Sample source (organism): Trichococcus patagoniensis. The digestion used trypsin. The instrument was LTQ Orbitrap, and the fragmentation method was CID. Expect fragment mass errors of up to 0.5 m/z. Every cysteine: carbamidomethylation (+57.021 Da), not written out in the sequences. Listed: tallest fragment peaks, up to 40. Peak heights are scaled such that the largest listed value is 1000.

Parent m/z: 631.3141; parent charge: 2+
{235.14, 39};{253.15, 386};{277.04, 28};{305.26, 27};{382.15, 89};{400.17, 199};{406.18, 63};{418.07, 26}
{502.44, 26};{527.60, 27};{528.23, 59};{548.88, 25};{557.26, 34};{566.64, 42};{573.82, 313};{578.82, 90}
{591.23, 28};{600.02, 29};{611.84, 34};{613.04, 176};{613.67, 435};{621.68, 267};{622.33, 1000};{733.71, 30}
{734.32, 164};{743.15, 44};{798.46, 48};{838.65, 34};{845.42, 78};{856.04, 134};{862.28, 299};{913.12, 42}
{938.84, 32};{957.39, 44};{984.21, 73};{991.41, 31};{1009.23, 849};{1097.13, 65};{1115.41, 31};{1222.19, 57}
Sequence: DHFQTNITSAK
Confidence: 0.99
Competing matches: none in contention
Chemical formula: C54H84N16O19; Monoisotopic mass: 1260.6099 Da; Share of listed intensity explained: 70%; Backbone bonds with an ion: 8 of 10; Protein: Beta sliding clamp (C8U37_11353, A0A2T5IIJ4); Residues: 99-109; Organism: Trichococcus patagoniensis; Precursor neutral mass: 1260.614 Da; Order not fixed by the main ion series: T5-N6, S9-A10
Ions assigned: [(622.33, "precursor-H2O++"), (1009.23, "y9"), (253.15, "b2"), (573.82, "y10++"), (862.28, "y8"), (400.17, "b3"), (734.32, "y7"), (856.04, "b7"), (382.15, "b3-H2O"), (845.42, "y8-NH3"), (406.18, "y4"), (528.23, "b4"), (957.39, "b8"), (743.15, "b6"), (235.14, "b2-H2O"), (1115.41, "b10"), (991.41, "y9-H2O"), (305.26, "y3")]